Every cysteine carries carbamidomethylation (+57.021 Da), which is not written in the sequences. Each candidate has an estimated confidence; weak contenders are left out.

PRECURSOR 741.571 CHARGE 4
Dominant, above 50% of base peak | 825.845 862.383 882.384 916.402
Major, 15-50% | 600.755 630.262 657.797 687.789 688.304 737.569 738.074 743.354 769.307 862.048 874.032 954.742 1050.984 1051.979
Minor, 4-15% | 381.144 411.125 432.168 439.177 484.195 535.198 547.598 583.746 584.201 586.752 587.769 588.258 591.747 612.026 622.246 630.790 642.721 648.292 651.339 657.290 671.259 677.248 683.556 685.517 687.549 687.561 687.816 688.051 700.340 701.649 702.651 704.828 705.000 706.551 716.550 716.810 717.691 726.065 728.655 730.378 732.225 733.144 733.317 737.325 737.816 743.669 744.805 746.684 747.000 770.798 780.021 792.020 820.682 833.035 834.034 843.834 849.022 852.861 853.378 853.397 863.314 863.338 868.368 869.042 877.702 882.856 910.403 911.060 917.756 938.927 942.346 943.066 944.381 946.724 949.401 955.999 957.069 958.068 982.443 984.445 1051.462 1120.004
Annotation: 588.26: y5+, 630.26: y10++, 687.79: y11++, 769.31: y12++, 825.85: y13++, 882.38: y14++, 938.93: y15++, 982.44: y16++, 1050.98: y17++, 746.68: y18+++, 833.04: y20+++, 862.05: y21+++, 916.40: y22+++, 687.55: y22++++, 954.74: y23+++, 863.34: b7+, 432.17: b7++, 600.76: b10++, 657.29: b11++, 484.20: y4-NH3+, 535.20: b9-H2O++, 591.75: b10-H2O++, 648.29: b11-H2O++, 704.83: b12-H2O++, 737.33: p-NH3++++, 657.80: b11++ isotope, 737.57: p-NH3++++ isotope, 737.82: p-NH3++++ 2nd isotope, 738.07: p-NH3++++ 3rd isotope
Peptide call: TDYSCVHHSILLYDCRPEESCHGK (99%)
Mods: only the fixed ones; Formula: C124H187N37O42S3; Calculated monoisotopic mass: 2962.2796 Da; Share of listed intensity explained: 47%; Bond coverage: 14 of 23; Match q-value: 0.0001; Observed mass: 2962.255 Da

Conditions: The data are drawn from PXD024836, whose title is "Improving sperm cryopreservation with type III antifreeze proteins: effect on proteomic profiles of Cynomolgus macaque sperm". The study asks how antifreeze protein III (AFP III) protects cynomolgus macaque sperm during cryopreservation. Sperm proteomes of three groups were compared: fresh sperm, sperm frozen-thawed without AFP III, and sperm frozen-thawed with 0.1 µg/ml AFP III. Sample conditions: organism: Macaca fascicularis; material: sperm. For digestion, trypsin was used. Instrument of acquisition: timsTOF Pro.